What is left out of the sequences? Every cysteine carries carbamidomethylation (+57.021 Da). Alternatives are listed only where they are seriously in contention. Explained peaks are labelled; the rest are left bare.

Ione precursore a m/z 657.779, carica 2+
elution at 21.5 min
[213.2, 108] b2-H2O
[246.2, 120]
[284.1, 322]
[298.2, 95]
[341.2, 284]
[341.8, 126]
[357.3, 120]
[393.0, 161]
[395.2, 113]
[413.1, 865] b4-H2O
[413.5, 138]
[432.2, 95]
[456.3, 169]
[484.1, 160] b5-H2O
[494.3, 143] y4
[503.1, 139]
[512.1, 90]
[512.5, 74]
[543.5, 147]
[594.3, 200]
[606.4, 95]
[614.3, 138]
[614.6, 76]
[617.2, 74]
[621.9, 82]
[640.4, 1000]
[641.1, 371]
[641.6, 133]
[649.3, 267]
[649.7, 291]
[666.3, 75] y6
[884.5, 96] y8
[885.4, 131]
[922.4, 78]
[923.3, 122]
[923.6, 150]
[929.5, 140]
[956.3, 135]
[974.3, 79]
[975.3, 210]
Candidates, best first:
1) ETEAAM[Oxidation]GDM[Oxidation]LSK (prob. 0.90)
Modifications: oxidation on M6 and oxidation on M9; Formula: C51H87N13O23S2; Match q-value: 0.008; Neutral mass: 1313.543 Da

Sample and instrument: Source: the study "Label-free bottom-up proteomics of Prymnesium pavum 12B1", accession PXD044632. The sample was taken from Prymnesium parvum. Conditions of this sample: strain: 12B1; material: lyophilized cell pellet; extract: tryptic peptides (urea/SDS lysate). Digestion: trypsin. Fragmentation was carried out by CID, with Orbitrap Fusion as the instrument. Fragment m/z values are accurate only to about 0.5.